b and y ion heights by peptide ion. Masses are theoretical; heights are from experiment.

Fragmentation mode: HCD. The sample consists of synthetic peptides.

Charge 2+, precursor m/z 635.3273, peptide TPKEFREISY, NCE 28
• '536.277' '999' [y8^2+]
• '584.803' '897' [y9^2+]
• '943.452' '516' [y7]
• '1071.547' '373' [y8]
• '544.790' '315' [b9^2+]
• '814.409' '295' [y6]
• '182.081' '260' [y1]
• '501.274' '260' [b8^2+]
• '269.113' '230' [y2]
• '199.108' '119' [b2]
• '1001.541' '99' [b8]
• '456.245' '91' [b4]
• '327.203' '78' [b3]
• '444.732' '64' [b7^2+]
• '667.341' '59' [y5]
• '1168.600' '48' [y9]

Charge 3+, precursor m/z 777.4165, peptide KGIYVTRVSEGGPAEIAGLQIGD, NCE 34
• '772.907' '999' [b15^2+]
• '893.478' '422' [b18^2+]
• '829.449' '280' [b16^2+]
• '708.386' '266' [b14^2+]
• '191.066' '124' [y2]
• '864.968' '114' [b17^2+]
• '304.150' '110' [y3]
• '624.341' '100' [b12^2+]
• '950.020' '71' [b19^2+]
• '134.045' '61' [y1]
• '672.867' '42' [b13^2+]
• '1014.050' '41' [b20^2+]
• '432.209' '36' [y4]
• '299.208' '36' [b3]
• '1247.674' '35' [b12]
• '561.340' '32' [b5]
• '186.124' '29' [b2]
• '1133.631' '29' [b10]
• '818.488' '26' [b7]
• '462.271' '25' [b4]
• '917.557' '25' [b8]
• '1190.653' '16' [b11]
• '567.319' '13' [b10^2+]
• '595.830' '12' [b11^2+]
• '545.293' '8' [y5]

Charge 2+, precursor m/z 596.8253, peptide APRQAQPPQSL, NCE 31
• '652.353' '999' [b6]
• '541.298' '619' [y5]
• '974.517' '107' [b9]
• '375.206' '95' [b7^2+]
• '487.762' '83' [b9^2+]
• '524.294' '83' [b5]
• '444.245' '75' [y4]
• '423.733' '70' [b8^2+]
• '219.134' '69' [y2]
• '749.405' '62' [b7]
• '531.278' '59' [b10^2+]
• '326.680' '40' [b6^2+]
• '132.102' '34' [y1]
• '325.198' '25' [b3]
• '453.257' '15' [b4]